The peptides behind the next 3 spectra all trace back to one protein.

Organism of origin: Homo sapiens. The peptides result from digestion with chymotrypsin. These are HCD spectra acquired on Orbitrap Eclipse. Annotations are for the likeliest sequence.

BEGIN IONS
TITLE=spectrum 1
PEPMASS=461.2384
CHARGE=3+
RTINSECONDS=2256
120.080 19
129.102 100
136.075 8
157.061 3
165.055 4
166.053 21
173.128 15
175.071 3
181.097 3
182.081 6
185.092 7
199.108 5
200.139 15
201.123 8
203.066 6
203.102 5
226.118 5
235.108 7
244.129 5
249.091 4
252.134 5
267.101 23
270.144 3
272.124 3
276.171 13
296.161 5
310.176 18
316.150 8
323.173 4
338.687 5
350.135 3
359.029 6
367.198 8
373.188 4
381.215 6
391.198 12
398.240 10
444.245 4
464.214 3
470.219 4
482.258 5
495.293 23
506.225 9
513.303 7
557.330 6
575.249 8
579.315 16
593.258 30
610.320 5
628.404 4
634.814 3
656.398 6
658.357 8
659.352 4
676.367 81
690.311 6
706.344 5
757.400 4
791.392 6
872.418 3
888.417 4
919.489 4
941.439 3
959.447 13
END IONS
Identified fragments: 182.081: y1; 310.176: y2; 381.215: y3; 482.258: y4; 579.315: y5; 676.367: y6; 338.687: y6 2+; 791.392: y7; 919.489: y8; 634.814: y11 2+; 201.123: b2; 316.150: b3; 296.161: b5 2+; 706.344: b6; 658.357: y6-H2O; 173.128: a2; 252.134: internal PTA-H2O; 270.144: internal PTA; 350.135: internal SDF; 367.198: internal PPTA; 391.198: internal DFK; 398.240: internal PTAK; 495.293: internal PPTAK; 506.225: internal DFKD; 120.080: immonium F; 136.075: immonium Y
Possible identities:
#1 ISDFKDPPTAKY (prob. 0.99)

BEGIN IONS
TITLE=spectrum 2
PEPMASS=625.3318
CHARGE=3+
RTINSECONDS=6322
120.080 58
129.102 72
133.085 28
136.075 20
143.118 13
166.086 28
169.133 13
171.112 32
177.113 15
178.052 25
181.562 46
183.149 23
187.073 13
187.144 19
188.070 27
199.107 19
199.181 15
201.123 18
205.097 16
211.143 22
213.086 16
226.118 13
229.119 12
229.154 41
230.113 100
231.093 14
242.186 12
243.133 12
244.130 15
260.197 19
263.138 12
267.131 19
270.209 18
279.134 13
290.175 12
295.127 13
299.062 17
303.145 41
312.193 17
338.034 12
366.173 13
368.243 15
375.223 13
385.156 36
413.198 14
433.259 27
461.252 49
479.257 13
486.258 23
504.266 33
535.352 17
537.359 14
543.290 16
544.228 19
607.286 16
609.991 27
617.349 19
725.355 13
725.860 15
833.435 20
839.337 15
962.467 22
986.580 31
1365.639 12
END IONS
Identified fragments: 260.197: y2; 375.223: y3; 504.266: y4; 617.349: y5; 962.467: y8; 725.355: y12 2+; 199.107: b2; 312.193: b3; 242.186: y2-H2O; 486.258: y4-H2O; 171.112: a2; 725.860: y12 2+ M+1
Possible identities:
#1 TPIIKDIMEDTIEDKL (prob. 0.99)

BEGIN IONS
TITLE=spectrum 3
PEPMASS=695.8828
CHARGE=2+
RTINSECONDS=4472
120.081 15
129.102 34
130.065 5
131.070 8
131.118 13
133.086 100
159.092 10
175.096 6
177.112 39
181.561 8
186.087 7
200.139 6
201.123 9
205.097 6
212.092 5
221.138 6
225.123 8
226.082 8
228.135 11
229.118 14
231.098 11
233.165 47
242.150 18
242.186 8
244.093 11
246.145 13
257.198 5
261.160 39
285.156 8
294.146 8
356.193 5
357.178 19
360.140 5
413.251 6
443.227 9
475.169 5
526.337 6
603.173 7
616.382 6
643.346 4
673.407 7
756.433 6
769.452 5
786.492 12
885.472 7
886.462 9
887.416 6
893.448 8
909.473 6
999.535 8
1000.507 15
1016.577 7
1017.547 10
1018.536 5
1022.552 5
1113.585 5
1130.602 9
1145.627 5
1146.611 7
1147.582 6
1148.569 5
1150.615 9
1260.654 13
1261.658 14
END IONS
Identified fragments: 246.145: y2; 1130.602: y10; 261.160: b2; 616.382: b5; 673.407: b6; 786.492: b7; 1016.577: b9; 1145.627: b10; 228.135: y2-H2O; 229.118: y2-NH3; 357.178: y3-H2O; 1000.507: y9-NH3; 1113.585: y10-NH3; 1260.654: y11-NH3; 769.452: b7-NH3; 999.535: b9-NH3; 233.165: a2; 285.156: internal NGI; 360.140: internal TEE; 413.251: internal LKNG; 120.081: immonium F; 1261.658: y11-NH3 M+1
Possible identities:
#1 IFLKNGITEENL (prob. 0.99)

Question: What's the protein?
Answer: Syntaxin-binding protein 1 (STXBP1, P61764).

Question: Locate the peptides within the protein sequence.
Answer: ISDFKDPPTAKY (88-99), IFLKNGITEENL (412-423), TPIIKDIMEDTIEDKL (479-494).

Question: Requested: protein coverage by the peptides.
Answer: That is 40 of 594 residues, so 7%.